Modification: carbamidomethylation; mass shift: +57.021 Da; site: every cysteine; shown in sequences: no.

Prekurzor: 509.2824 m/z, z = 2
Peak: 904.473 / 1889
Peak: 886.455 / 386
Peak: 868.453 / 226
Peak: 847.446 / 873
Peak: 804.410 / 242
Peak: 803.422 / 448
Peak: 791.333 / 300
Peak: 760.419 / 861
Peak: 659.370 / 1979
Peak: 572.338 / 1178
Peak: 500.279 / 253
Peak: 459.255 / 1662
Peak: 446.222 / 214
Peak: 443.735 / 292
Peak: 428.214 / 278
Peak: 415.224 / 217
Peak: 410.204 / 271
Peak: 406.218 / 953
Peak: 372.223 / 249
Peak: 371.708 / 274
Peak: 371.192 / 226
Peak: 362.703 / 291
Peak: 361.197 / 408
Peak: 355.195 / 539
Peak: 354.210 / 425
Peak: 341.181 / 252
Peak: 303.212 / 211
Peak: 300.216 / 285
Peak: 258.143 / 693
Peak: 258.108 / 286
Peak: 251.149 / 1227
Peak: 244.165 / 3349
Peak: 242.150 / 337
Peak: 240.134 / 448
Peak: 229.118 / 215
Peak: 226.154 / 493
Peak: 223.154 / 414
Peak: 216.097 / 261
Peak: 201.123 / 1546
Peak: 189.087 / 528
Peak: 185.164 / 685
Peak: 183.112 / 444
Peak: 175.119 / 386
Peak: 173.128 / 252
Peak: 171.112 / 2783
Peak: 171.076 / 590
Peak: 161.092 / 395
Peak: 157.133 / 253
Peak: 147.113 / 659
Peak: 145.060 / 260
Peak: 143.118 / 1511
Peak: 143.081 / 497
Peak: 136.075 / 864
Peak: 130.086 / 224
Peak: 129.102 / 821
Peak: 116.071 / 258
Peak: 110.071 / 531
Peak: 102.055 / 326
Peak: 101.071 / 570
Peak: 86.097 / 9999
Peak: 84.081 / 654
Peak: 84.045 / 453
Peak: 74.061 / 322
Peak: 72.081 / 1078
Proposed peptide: LGSTSLSQPK (99%)
Molecular formula: C43H76N12O16 | Monoisotopic mass: 1016.5502 Da | Mass error: +0.0 ppm | Explained intensity: 78% | Backbone bonds with an ion: 9 of 9 | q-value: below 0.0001 | Protein: Heterochromatin protein 1-binding protein 3 (hp1bp3, A0A8M1NV21) | Organism: Danio rerio
Peak assignments:
imm(L/I): 86.097
y(2): 244.165
b(2): 171.112
y(6): 659.370
y(9): 904.473
y(4): 459.255
internal-SL: 201.123
a(2): 143.118
y(5): 572.338
y(8): 847.446
y(7): 760.419
y(1)-H2O: 129.102
b(3): 258.143
y(1): 147.113
imm(K-NH3): 84.081
internal-ST-H2O: 171.076
imm(Q): 101.071
y(3)-NH3: 355.195
internal-ST: 189.087
y(2)-H2O: 226.154
imm(Q-NH3): 84.045
b(3)-H2O: 240.134
internal-SL-H2O: 183.112
y(3)-H2O: 354.210
internal-ST-CO: 161.092
y(9)-H2O: 886.455
imm(T): 74.061
y(9)-H2O^2: 443.735
b(5)-H2O: 428.214
y(7)-H2O^2: 371.708
internal-SQ: 216.097
internal-GS: 145.060
p-H2O^2: 500.279
b(4)-H2O: 341.181
internal-SL-CO: 173.128
y(3): 372.223
y(1)-NH3: 130.086
y(8)-H2O^2: 415.224
b(5): 446.222

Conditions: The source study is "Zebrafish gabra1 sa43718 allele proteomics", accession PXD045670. Species sampled: Danio rerio. The sample: material: whole brain homogenate. Cleaved with trypsin. The peptides were measured on Q Exactive.